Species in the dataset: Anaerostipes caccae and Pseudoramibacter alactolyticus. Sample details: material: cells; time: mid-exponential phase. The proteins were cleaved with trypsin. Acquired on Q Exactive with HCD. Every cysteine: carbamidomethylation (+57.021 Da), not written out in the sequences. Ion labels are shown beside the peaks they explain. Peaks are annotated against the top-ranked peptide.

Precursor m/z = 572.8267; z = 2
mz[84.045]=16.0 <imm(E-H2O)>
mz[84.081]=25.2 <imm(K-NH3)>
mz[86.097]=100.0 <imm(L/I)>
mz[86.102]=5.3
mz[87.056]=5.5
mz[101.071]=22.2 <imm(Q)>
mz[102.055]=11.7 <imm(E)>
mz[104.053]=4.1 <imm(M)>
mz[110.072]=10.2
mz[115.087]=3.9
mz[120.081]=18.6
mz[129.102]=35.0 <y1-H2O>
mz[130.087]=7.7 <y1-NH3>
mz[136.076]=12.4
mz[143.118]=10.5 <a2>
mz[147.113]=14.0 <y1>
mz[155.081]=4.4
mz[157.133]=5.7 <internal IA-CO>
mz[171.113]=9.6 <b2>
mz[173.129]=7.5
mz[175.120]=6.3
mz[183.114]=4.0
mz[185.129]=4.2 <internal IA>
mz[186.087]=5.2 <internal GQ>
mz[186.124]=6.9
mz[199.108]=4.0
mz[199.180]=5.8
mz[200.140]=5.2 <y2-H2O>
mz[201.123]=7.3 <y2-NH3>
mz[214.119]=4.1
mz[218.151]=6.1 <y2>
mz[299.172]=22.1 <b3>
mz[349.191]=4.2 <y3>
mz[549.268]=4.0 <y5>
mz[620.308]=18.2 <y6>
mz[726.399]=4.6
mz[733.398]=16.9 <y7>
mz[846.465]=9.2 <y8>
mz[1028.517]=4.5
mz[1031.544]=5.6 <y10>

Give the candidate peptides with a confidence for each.
IGQLIAEAMAK - 0.99

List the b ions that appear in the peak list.
b2 and b3.

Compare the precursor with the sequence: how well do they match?
The expected m/z is 572.8234, making the error +5.8 ppm.

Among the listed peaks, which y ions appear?
y1, y2, y3, y5, y6, y7, y8 and y10.

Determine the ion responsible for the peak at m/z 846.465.
At m/z 846.465 the ion is y8, which denotes the last 8 residues (LIAEAMAK), charge 1+.